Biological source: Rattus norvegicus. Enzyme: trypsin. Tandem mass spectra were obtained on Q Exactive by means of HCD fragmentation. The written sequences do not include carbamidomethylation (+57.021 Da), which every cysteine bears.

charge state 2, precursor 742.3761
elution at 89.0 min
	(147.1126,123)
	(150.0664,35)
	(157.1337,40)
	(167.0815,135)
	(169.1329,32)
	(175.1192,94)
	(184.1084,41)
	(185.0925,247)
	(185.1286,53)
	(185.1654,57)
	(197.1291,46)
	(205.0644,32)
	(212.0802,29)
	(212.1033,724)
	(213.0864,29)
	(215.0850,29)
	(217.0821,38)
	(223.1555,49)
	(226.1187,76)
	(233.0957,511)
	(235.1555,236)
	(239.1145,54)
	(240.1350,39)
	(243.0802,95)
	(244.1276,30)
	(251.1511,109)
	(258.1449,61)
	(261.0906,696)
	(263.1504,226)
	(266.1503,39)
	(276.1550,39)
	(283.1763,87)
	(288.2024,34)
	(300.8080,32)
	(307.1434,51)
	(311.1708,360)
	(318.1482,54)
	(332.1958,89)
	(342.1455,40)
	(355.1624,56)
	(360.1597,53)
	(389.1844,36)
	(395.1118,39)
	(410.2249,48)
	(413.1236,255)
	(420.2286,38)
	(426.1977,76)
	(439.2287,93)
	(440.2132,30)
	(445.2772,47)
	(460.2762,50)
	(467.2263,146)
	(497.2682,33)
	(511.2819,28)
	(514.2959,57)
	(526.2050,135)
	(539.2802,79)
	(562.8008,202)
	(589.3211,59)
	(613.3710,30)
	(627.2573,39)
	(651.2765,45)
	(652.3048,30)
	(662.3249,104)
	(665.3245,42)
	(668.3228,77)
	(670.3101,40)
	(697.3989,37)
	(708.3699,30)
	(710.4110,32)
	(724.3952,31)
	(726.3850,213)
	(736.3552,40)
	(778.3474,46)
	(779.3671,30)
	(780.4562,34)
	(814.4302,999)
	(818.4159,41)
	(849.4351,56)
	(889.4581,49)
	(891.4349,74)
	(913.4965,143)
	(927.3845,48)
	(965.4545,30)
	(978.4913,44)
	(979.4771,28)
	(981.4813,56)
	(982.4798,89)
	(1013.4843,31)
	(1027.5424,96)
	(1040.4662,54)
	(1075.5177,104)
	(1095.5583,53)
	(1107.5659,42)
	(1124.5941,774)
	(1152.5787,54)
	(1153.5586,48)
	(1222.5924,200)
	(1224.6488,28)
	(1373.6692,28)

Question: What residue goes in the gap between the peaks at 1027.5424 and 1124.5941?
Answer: The two peaks differ by 97.0517; this matches proline (P), residue mass 97.0528.

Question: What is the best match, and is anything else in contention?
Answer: EMVPNVPQEALEK (near certain, 99%)

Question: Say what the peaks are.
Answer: 814.4302 y7 | 1124.5941 y10 | 261.0906 b2 | 233.0957 a2 | 311.1708 internal VPN | 562.8008 y10++ | 913.4965 y8 | 147.1126 y1 | 1027.5424 y9 | 243.0802 b2-H2O | 439.2287 internal NVPQ | 539.2802 internal PQEAL | 668.3228 internal PQEALE | 426.1977 internal PQEA | 258.1449 y2-H2O | 589.3211 y5 | 355.1624 internal PQE | 360.1597 b3 | 460.2762 y4 | 665.3245 internal PNVPQE | 1107.5659 y10-NH3 | 342.1455 b3-H2O | 276.1550 y2

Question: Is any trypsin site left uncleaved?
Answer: No missed cleavages.

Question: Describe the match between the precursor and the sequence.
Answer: The calculated m/z is 742.3767, so the error is -0.8 ppm.